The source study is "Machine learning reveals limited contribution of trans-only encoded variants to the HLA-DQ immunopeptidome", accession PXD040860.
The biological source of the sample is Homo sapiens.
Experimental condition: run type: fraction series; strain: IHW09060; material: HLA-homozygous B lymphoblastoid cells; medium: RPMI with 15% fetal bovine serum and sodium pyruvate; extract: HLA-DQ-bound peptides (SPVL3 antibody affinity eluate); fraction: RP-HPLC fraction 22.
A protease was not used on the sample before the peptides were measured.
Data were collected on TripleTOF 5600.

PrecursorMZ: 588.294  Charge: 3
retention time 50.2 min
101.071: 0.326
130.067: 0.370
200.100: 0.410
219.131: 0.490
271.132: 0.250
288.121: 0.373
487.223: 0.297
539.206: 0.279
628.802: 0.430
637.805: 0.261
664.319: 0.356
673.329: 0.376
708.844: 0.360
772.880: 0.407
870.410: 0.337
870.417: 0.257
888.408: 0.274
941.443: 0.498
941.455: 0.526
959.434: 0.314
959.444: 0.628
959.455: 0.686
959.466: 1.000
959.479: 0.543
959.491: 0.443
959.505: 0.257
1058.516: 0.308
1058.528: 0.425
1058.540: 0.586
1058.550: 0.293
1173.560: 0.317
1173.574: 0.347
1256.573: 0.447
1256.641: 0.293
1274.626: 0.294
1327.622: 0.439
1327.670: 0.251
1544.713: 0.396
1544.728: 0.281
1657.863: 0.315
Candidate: EDLRSWTAVDTAAQIS
P(correct): 99%
Monoisotopic mass: 1761.8533 Da | Intensity explained: 58% | Bonds covered: 9 of 15 | Species: Homo sapiens | Neutral mass: 1761.860 Da | Residues the ladder does not order: E1-T7
Explained peaks: 959.466 [y10-NH3] | 959.455 [b8] | 941.443 [b8-H2O] | 219.131 [y2] | 1256.573 [b11-H2O] | 1327.622 [b12-H2O] | 628.802 [b11-H2O^2] | 1058.528 [b9] | 200.100 [internal AQ] | 772.880 [b14^2] | 673.329 [b12^2] | 288.121 [internal DTA] | 708.844 [b13^2] | 664.319 [b12-H2O^2] | 870.410 [b7-H2O] | 101.071 [immonium Q] | 1173.560 [b10] | 1657.863 [b15] | 1274.626 [b11] | 1544.728 [b14] | 888.408 [b7] | 637.805 [b11^2]